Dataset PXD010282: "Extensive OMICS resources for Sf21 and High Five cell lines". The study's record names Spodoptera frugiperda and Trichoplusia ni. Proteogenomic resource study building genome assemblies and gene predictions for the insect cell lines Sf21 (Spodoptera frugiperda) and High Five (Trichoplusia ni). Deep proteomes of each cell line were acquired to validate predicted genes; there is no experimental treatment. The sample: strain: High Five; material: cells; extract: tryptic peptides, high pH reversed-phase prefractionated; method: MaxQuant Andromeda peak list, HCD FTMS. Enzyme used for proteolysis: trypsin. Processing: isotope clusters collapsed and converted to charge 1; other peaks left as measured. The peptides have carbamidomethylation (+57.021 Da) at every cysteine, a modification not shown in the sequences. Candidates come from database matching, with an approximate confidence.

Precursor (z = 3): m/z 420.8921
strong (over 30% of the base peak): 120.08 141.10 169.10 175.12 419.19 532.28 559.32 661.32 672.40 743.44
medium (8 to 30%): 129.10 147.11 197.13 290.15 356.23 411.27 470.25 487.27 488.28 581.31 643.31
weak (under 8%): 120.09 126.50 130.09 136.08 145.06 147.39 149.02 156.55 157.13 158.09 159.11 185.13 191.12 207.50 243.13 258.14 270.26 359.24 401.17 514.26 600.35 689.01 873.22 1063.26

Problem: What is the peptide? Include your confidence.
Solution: KLNMLELEDR
ID confidence: 99%

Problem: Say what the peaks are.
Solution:
m/z 158.09: y_1-NH3
m/z 175.12: y_1
m/z 290.15: y_2
m/z 356.23: b_3
m/z 401.17: y_3-H2O
m/z 419.19: y_3
m/z 470.25: b_4-NH3
m/z 487.27: b_4
m/z 514.26: y_4-H2O
m/z 532.28: y_4
m/z 600.35: b_5
m/z 643.31: y_5-H2O
m/z 661.32: y_5

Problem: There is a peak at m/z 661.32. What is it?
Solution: The peak at m/z 661.32 belongs to y_5, i.e. the last 5 residues (ELEDR), charge 1+.

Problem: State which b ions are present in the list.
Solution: b3, b4 and b5.

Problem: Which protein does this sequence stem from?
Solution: RNA polymerase II subunit B1 CTD phosphatase RPAP2 homolog (LOC118262983, A0A9R0CVK7, Spodoptera frugiperda), residues 407 to 416; number of other genes with the same peptide: 2.

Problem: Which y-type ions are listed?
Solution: y1, y2, y3, y4 and y5.